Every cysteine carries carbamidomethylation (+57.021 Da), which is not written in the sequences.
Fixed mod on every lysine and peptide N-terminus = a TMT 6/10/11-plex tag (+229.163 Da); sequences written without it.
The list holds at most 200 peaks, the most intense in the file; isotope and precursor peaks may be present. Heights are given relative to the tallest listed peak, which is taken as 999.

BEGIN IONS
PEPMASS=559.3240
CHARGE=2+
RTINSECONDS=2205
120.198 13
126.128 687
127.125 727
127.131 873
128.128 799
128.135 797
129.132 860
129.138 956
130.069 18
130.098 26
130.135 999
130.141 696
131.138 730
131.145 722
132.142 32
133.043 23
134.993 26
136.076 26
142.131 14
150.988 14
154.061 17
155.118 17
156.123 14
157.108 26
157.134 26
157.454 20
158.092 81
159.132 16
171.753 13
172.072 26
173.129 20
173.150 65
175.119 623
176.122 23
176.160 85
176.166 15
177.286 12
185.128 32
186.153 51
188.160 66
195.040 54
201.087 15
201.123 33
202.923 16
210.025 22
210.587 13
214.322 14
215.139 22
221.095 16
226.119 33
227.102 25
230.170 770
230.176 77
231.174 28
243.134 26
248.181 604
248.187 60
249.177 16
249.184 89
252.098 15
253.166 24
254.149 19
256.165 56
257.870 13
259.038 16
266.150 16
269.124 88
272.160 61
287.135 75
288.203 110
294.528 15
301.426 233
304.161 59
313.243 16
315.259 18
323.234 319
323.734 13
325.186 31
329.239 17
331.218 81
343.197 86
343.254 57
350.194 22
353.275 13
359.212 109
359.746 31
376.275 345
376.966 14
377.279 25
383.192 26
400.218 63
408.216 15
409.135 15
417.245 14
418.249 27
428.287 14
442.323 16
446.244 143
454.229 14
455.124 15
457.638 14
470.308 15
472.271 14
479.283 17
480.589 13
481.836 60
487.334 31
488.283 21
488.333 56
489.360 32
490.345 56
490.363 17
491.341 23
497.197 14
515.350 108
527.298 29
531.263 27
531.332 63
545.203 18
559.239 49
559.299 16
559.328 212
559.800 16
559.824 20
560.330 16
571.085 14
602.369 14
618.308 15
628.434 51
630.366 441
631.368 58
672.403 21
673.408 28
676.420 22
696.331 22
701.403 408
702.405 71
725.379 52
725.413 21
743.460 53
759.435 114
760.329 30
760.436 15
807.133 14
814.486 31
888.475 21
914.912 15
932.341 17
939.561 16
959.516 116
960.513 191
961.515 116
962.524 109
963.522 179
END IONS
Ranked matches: {"ESLAAIER": "confident"}
Calculated mass: 1116.6342 Da
Precursor error: -0.7 ppm
Share of listed intensity explained: 71%
Neutral mass: 1116.633 Da
Residues whose order the peaks leave open: L3-A4
Identified fragments:
| m/z | ion |
|---|---|
| 175.119 | y1 |
| 304.161 | y2 |
| 417.245 | y3 |
| 488.283 | y4 |
| 672.403 | y6 |
| 759.435 | y7 |
| 359.212 | b1 |
| 446.244 | b2 |
| 630.366 | b4 |
| 701.403 | b5 |
| 814.486 | b6 |
| 157.108 | y1-H2O |
| 158.092 | y1-NH3 |
| 287.135 | y2-NH3 |
| 400.218 | y3-NH3 |
| 331.218 | a1 |
| 418.249 | a2 |
| 531.332 | a3 |
| 602.369 | a4 |
| 673.408 | a5 |
| 559.328 | prec^2 |
| 254.149 | internal SLA-H2O |
| 256.165 | internal LAA |
| 272.160 | internal SLA |
| 343.197 | internal SLAA |
| 230.170 | whole tag |
| 126.128 | tag reporter |
| 127.125 | tag reporter |
| 127.131 | tag reporter |
| 128.128 | tag reporter |
| 128.135 | tag reporter |
| 129.132 | tag reporter |
| 129.138 | tag reporter |
| 130.135 | tag reporter |
| 130.141 | tag reporter |
| 131.138 | tag reporter |
| 131.145 | tag reporter |
| 132.142 | tag reporter+i |
| 176.122 | y1+i |
| 231.174 | whole tag+i |
| 631.368 | b4+i |
| 702.405 | b5+i |
| 760.436 | y7+i |

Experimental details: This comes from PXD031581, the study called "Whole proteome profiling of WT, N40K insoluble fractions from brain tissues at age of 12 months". Sampled organism(s): Mus musculus. The sample: run type: fraction series; material: hippocampus; time: 12 months of age; extract: RIPA-insoluble fraction (8 M urea, 2% SDS); tmt mix: wild type and N40K transgenic; fraction: 28. Protein cleavage by trypsin. Instrument used: Q Exactive HF. Fragmentation used: HCD.